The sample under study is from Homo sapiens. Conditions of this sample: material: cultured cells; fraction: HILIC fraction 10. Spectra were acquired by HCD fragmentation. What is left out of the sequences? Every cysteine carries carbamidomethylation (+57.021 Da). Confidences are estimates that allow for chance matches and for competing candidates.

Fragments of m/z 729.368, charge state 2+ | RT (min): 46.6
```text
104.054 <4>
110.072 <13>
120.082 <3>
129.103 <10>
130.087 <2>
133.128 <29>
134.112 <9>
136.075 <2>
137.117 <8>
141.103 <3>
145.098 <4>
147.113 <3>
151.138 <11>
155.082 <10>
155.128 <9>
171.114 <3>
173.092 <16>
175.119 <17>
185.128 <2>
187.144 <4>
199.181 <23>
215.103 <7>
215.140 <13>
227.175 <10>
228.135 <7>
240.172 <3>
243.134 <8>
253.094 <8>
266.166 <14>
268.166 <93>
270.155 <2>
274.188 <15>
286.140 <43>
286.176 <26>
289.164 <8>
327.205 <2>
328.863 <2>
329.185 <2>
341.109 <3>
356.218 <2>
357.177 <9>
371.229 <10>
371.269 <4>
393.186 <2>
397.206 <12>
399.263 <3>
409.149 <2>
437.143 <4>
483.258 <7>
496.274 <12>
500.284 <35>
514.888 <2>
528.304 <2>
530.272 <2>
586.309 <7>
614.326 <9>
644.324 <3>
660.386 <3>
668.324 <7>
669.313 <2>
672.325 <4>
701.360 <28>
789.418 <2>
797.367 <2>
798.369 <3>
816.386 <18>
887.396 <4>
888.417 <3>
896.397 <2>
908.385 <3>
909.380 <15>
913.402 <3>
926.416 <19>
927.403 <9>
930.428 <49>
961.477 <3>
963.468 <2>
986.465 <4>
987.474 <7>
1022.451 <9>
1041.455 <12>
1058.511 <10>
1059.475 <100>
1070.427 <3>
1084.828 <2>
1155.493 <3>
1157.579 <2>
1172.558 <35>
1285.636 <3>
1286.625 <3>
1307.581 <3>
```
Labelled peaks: y1 (175.119) | y2 (274.188) | y4 (500.284) | y5 (614.326) | y6 (701.360) | y7 (816.386) | y8 (930.428) | y9 (1059.475) | y10 (1172.558) | y11 (1285.636) | b2 (173.092) | b3 (286.176) | b4 (399.263) | b5 (528.304) | y4-NH3 (483.258) | y7-H2O (798.369) | y8-NH3 (913.402) | y9-H2O (1041.455) | b2-H2O (155.082) | b3-H2O (268.166) | a2 (145.098) | a4 (371.269) | internal TL-CO (187.144) | internal LI-CO (199.181) | internal TL (215.140) | internal LI (227.175) | internal IE (243.134) | internal LIE (356.218) | internal IEN (357.177)
Candidates, best first:
1. ATLIENDSNPEVR | 0.99
Elemental formula: C60H100N18O24; Explained intensity: 59%; Source protein: Condensin complex subunit 3 (NCAPG, Q9BPX3); Location: 184-196; Species: Homo sapiens; Measured neutral mass: 1456.721 Da; Order not shown by the fragments: A1-T2, P10-E11